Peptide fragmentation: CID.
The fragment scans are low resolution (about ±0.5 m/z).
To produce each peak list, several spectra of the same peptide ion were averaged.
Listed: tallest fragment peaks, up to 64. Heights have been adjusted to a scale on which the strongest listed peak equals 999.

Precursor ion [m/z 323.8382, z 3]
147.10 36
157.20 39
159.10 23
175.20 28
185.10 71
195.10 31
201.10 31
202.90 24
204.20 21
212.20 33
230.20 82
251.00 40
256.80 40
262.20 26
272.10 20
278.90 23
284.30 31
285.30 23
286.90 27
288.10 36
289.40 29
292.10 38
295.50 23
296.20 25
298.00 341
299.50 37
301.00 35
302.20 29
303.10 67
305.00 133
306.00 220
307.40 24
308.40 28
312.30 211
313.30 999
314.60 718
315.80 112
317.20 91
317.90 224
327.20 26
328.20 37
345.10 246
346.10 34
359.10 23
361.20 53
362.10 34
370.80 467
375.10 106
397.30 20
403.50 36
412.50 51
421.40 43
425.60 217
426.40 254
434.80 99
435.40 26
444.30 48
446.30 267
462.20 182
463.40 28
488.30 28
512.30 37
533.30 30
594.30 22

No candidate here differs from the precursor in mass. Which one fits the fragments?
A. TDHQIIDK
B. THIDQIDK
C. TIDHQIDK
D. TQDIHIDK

D (TQDIHIDK).

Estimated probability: 99%
Peaks accounted for: 147.10 y1 | 262.20 y2 | 375.10 y3 | 512.30 y4 | 313.30 y5(2+) | 370.80 y6(2+) | 434.80 y7(2+) | 345.10 b3 | 298.00 b5(2+) | 317.20 a3 | 317.90 prec-H2O(3+)